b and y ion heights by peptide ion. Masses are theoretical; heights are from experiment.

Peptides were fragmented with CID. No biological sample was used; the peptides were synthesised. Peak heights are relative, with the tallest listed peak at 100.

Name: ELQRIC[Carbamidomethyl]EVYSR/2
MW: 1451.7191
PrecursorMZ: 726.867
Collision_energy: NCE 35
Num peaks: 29
243.134 1 b2
262.151 4 y2
320.692 1 b5^2
327.166 1 y5^2
371.193 2 b3
400.708 1 b6^2
407.182 1 y6^2
425.214 11 y3
463.724 1 y7^2
465.229 1 b7^2
514.763 1 b8^2
524.283 51 y4
527.294 9 b4
541.774 7 y8^2
596.295 3 b9^2
605.803 8 y9^2
640.378 6 b5
653.325 13 y5
662.346 100 y10^2
800.408 5 b6
813.356 34 y6
926.440 25 y7
929.451 48 b7
1028.519 21 b8
1082.541 1 y8
1191.583 16 b9
1210.600 1 y9
1278.615 13 b10
1323.684 1 y10

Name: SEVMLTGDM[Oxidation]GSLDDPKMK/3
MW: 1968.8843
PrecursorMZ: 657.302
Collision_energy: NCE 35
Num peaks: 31
217.082 15 b2
252.154 1 y4^2
278.153 1 y2
309.668 1 y5^2
316.150 20 b3
367.181 1 y6^2
406.248 2 y3
447.191 11 b4
467.239 1 y8^2
495.750 1 y9^2
503.301 4 y4
560.275 17 b5
569.268 10 y10^2
626.781 13 y11^2
705.816 59 y13^2
718.344 3 b7
733.355 1 y6
762.358 52 y14^2
827.878 88 y15^2
833.371 1 b8
846.439 3 y7
846.876 2 b16^2
877.412 100 y16^2
912.397 6 b17^2
933.471 1 y8
941.933 2 y17^2
980.406 1 b9
990.492 1 y9
1037.428 2 b10
1137.528 1 y10
1467.598 1 b14

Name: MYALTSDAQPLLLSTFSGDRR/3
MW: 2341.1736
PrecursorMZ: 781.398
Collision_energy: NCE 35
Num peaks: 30
295.111 14 b2
331.220 4 y2
366.148 30 b3
369.188 1 y6^2
419.712 1 y7^2
446.247 1 y3
463.228 1 y8^2
479.232 8 b4
503.268 1 y4
519.770 1 y9^2
576.312 1 y10^2
580.280 6 b5
590.300 1 y5
667.312 3 b6
681.380 8 y12^2
737.369 3 y6
745.410 15 y13^2
838.442 36 y15^2
853.376 2 b8
881.958 100 y16^2
925.449 1 y8
981.435 4 b9
1038.533 1 y9
1078.487 1 b10
1151.617 1 y10
1191.571 1 b11
1264.701 1 y11
1304.656 1 b12
1417.740 1 b13
1504.772 1 b14

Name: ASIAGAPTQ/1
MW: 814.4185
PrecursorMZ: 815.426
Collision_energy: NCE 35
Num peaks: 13
248.124 1 y2
272.160 1 b3
343.198 1 b4
345.177 100 y3
400.219 1 b5
416.214 6 y4
471.256 24 b6
473.235 9 y5
544.273 15 y6
568.309 1 b7
657.357 9 y7
669.357 18 b8
744.389 1 y8

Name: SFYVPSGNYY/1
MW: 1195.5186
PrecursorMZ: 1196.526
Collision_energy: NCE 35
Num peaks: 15
345.145 1 y2
398.171 1 b3
459.187 1 y3
497.239 1 b4
516.209 1 y4
594.292 1 b5
603.241 1 y5
681.324 1 b6
700.294 100 y6
738.346 1 b7
799.362 14 y7
852.389 5 b8
962.425 6 y8
1015.452 17 b9
1109.494 1 y9

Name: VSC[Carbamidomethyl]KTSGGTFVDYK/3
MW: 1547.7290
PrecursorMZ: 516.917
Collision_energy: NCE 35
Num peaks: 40
147.113 1 y1
187.108 12 b2
213.105 1 y3^2
238.120 1 b4^2
262.639 2 y4^2
288.644 3 b5^2
310.176 93 y2
332.160 1 b6^2
336.174 7 y5^2
347.138 3 b3
386.697 7 y6^2
389.182 3 b8^2
415.208 2 y7^2
425.203 10 y3
439.705 6 b9^2
475.233 3 b4
487.235 7 y9^2
513.240 1 b10^2
524.271 13 y4
562.774 5 b11^2
576.281 4 b5
601.806 11 y11^2
620.287 59 b12^2
663.313 7 b6
671.340 25 y5
681.822 100 y12^2
701.819 5 b13^2
720.334 4 b7
725.338 92 y13^2
772.388 7 y6
777.356 5 b8
829.409 5 y7
878.404 6 b9
886.430 4 y8
973.463 1 y9
1025.472 1 b10
1074.510 1 y10
1124.541 1 b11
1202.605 1 y11
1239.567 1 b12

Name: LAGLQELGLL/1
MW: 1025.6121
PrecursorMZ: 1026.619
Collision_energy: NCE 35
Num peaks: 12
355.234 1 b4
415.292 1 y4
483.293 4 b5
544.334 1 y5
612.335 10 b6
672.393 3 y6
725.419 24 b7
782.441 37 b8
785.477 1 y7
842.498 3 y8
895.525 100 b9
913.535 4 y9

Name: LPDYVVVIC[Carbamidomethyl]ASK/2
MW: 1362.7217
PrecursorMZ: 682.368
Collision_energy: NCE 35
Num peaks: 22
211.144 1 b2
234.145 3 y2
305.182 4 y3
326.171 9 b3
465.213 29 y4
489.234 13 b4
577.300 1 y10^2
578.297 32 y5
588.303 28 b5
625.826 81 y11^2
677.365 12 y6
687.371 3 b6
776.433 100 y7
786.440 17 b7
875.502 53 y8
899.524 9 b8
1038.565 19 y9
1059.554 2 b9
1130.591 2 b10
1153.592 28 y10
1217.623 2 b11
1250.645 5 y11

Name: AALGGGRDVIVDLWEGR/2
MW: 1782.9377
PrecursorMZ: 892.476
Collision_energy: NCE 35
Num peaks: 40
256.166 1 b3
313.187 1 b4
349.683 1 b8^2
361.183 1 y3
370.208 1 b5
399.217 1 b9^2
427.230 1 b6
494.267 1 y8^2
505.293 1 b11^2
543.801 1 y9^2
547.262 4 y4
562.807 1 b12^2
583.331 2 b7
601.314 5 y10^2
619.349 1 b13^2
660.346 84 y5
679.365 1 y11^2
698.358 12 b8
707.875 1 y12^2
712.388 1 b14^2
736.386 2 y13^2
764.897 4 y14^2
775.373 8 y6
776.910 3 b15^2
797.426 3 b9
805.420 1 b16^2
821.439 3 y15^2
874.442 19 y7
910.510 3 b10
987.526 8 y8
1009.579 6 b11
1086.594 14 y9
1124.606 100 b12
1201.621 8 y10
1237.690 7 b13
1414.744 1 y12
1423.769 4 b14
1528.787 1 y14
1552.812 14 b15
1609.833 4 b16

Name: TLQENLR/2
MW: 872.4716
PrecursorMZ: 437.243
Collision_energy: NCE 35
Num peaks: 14
175.119 3 y1
215.139 26 b2
266.148 1 y4^2
288.203 2 y2
330.177 34 y5^2
343.198 4 b3
386.719 4 y6^2
402.246 5 y3
472.240 2 b4
531.289 23 y4
586.283 1 b5
659.347 100 y5
699.367 1 b6
772.431 1 y6

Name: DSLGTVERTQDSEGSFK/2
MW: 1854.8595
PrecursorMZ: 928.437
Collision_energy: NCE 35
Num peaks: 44
294.181 3 y2
316.150 1 b3
373.172 1 b4
381.213 2 y3
438.235 12 y4
449.201 1 y8^2
474.219 1 b5
480.243 1 b9^2
499.725 1 y9^2
544.273 1 b10^2
567.277 2 y5
573.288 1 b6
577.775 1 y10^2
642.297 1 y11^2
645.302 1 b12^2
654.309 52 y6
691.831 2 y12^2
702.330 1 b7
709.823 1 b13^2
738.334 1 b14^2
742.355 2 y13^2
769.336 5 y7
770.866 5 y14^2
781.850 1 b15^2
827.408 4 y15^2
855.384 1 b16^2
858.432 5 b8
870.924 100 y16^2
897.395 4 y8
959.479 2 b9
998.443 4 y9
1087.538 16 b10
1154.544 8 y10
1202.565 62 b11
1283.586 4 y11
1289.597 4 b12
1382.655 2 y12
1418.639 14 b13
1475.661 4 b14
1483.702 1 y13
1540.724 2 y14
1562.693 6 b15
1653.808 1 y15
1709.761 5 b16

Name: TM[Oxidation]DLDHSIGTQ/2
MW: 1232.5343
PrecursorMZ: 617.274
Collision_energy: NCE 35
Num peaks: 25
248.124 12 y2
249.090 10 b2
305.146 27 y3
364.117 10 b3
365.147 1 b6^2
379.177 1 y7^2
408.663 1 b7^2
418.230 6 y4
465.205 1 b8^2
477.201 6 b4
493.233 1 y9^2
493.716 3 b9^2
505.262 6 y5
544.240 25 b10^2
592.228 7 b5
642.321 8 y6
729.287 9 b6
757.348 13 y7
816.319 11 b7
870.432 7 y8
929.403 100 b8
985.458 30 y9
986.425 37 b9
1087.472 57 b10
1132.494 1 y10